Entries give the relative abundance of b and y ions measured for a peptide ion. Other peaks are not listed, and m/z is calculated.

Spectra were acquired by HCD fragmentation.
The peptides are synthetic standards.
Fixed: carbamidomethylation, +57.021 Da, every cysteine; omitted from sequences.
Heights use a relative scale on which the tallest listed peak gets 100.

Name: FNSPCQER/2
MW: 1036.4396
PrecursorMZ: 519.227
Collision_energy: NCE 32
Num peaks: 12
175.12 11 y1
262.12 56 b2
296.63 1 y4^2
304.16 6 y2
345.16 46 y5^2
349.15 14 b3
388.67 18 y6^2
432.22 12 y3
592.25 23 y4
689.30 100 y5
776.34 84 y6
890.38 20 y7

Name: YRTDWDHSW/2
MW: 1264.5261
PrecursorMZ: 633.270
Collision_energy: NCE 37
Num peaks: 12
205.10 13 y1
292.13 10 y2
320.17 4 b2
421.22 1 b3
429.19 2 y3
487.71 13 b7^2
531.23 10 b8^2
536.25 31 b4
544.22 1 y4
722.33 4 b5
837.35 100 b6
974.41 6 b7

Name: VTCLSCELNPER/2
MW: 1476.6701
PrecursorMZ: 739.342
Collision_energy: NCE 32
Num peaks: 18
175.12 14 y1
201.12 12 b2
304.16 2 y2
361.15 20 b3
401.21 43 y3
474.24 3 b4
515.26 24 y4
561.27 1 b5
628.34 17 y5
639.28 3 y10^2
689.81 1 y11^2
757.38 17 y6
917.41 34 y7
963.43 1 b8
1004.45 100 y8
1117.53 36 y9
1277.56 25 y10
1378.61 3 y11

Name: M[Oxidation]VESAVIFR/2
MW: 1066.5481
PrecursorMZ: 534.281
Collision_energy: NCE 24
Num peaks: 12
175.12 4 y1
247.11 44 b2
322.19 13 y2
376.15 30 b3
435.27 19 y3
463.19 5 b4
605.38 16 y5
633.29 6 b6
692.41 53 y6
746.38 2 b7
821.45 100 y7
920.52 8 y8

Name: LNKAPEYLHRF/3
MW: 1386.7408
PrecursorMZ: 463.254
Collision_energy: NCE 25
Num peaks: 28
166.09 4 y1
228.13 28 b2
230.13 12 y3^2
262.66 2 b5^2
286.67 16 y4^2
322.19 10 y2
327.18 7 b6^2
356.23 6 b3
368.20 21 y5^2
408.72 8 b7^2
427.27 15 b4
432.72 3 y6^2
459.25 80 y3
465.26 3 b8^2
481.25 96 y7^2
516.77 73 y8^2
524.32 1 b5
533.79 1 b9^2
572.33 37 y4
580.81 100 y9^2
637.84 66 y10^2
653.36 13 b6
735.39 23 y5
816.43 13 b7
864.44 6 y6
929.51 2 b8
961.49 39 y7
1032.53 11 y8

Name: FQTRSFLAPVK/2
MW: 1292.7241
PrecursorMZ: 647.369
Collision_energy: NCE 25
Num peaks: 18
147.11 31 y1
246.18 3 y2
276.13 4 b2
343.23 72 y3
414.27 16 y4
440.74 2 b7^2
476.26 9 b8^2
509.81 2 y9^2
524.78 20 b9^2
527.36 2 y5
533.28 2 b4
574.32 4 b10^2
761.46 2 y7
767.38 3 b6
880.47 16 b7
951.50 100 b8
1018.60 3 y9
1147.63 36 b10

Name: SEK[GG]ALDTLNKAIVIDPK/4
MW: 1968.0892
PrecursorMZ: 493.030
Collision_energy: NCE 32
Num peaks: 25
147.11 11 y1
217.08 12 b2
230.11 2 b3^2
244.17 100 y2
359.19 5 y3
379.69 1 b6^2
459.22 7 b3
472.28 8 y4
499.31 2 y9^2
530.26 11 b4
555.85 2 y10^2
571.34 12 y5
606.37 5 y11^2
643.34 14 b5
663.89 8 y12^2
684.43 5 y6
699.88 2 b12^2
720.43 1 y13^2
755.47 8 y7
758.37 2 b6
859.42 3 b7
883.56 2 y8
972.50 2 b8
997.60 3 y9
1086.54 1 b9